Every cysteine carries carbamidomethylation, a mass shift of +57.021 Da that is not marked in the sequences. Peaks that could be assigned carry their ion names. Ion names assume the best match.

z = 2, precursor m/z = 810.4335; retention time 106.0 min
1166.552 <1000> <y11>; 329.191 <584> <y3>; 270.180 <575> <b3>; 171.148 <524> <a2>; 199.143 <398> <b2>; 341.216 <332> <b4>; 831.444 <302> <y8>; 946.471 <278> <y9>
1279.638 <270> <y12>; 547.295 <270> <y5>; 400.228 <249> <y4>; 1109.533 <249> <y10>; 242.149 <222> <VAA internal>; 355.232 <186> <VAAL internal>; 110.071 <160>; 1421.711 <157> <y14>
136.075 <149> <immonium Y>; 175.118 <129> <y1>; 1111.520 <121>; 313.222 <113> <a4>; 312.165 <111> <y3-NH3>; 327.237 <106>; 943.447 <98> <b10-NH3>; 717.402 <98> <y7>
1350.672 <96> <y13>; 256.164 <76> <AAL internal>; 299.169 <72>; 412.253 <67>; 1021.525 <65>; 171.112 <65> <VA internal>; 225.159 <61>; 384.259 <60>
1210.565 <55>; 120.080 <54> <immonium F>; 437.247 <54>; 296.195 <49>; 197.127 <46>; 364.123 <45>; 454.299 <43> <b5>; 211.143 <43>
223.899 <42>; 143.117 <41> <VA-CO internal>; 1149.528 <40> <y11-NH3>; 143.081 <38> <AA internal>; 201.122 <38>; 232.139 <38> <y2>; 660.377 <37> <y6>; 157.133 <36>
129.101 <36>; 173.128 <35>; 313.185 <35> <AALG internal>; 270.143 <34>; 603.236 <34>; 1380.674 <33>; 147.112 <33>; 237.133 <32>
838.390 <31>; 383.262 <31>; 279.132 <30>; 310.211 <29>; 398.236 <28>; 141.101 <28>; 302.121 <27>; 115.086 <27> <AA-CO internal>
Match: VVAALGYDNGIFAPGR
Assignment confidence: 99%
Other possibilities: none found
Modified residues: none; Molecular formula: C74H114N20O21; Precursor mass error: +3.5 ppm; Bond coverage: 14 of 15; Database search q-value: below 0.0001

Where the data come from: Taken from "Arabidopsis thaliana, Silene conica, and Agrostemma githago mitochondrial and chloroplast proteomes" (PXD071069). Sample details: organism: Arabidopsis thaliana; strain: Col-0; material: purified chloroplasts from rosette leaves; time: about 9 weeks after sowing; medium: potting mix, short day (10 h light); extract: PreOmics iST lysis, S-trap tryptic digest. The protein sample was treated with trypsin for digestion. Peptides were fragmented with HCD and the spectra were recorded on Q Exactive HF.